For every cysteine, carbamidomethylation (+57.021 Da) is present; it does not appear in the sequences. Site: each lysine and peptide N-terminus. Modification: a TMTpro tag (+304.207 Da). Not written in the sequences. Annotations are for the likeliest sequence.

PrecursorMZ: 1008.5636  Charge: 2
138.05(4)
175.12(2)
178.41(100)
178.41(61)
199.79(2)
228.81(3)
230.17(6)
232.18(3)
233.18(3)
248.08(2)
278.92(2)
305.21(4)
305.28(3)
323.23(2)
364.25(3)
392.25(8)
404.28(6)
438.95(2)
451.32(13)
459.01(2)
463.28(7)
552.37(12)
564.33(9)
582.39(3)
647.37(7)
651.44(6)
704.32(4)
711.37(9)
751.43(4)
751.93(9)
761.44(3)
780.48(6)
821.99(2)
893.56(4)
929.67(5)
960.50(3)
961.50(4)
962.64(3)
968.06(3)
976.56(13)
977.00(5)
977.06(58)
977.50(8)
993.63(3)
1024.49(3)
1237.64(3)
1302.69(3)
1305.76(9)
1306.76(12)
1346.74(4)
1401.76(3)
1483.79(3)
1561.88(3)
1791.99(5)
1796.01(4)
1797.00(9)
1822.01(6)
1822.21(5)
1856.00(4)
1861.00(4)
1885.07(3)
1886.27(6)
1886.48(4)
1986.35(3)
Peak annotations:
451.32: y(1)
976.56: prec-CH4SO++
552.37: y(2)
1306.76: y(9) 13C
711.37: b(4)
1305.76: y(9)
564.33: b(3)
392.25: b(1)
647.37: b(4)-CH4SO
463.28: b(2)
780.48: y(4)
651.44: y(3)
893.56: y(5)
961.50: b(7)-CH4SO 13C
305.21: whole tag
960.50: b(7)-CH4SO
364.25: a(1)
1024.49: b(7)
Putative peptide: SATM(+15.99)PTDVLEVTK (very strong, 99%)
Elemental formula: C75[13C]14H152N16[15N]4O29S
Calculated monoisotopic mass: 2015.1106 Da
Precursor error: +1.0 ppm
Matched intensity: 25%
Species: Homo sapiens
Residues the ladder does not order: P5-D7

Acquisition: The sample derives from Homo sapiens. The enzyme used for digestion was trypsin. The instrument was Orbitrap Fusion Lumos, and the fragmentation method was HCD.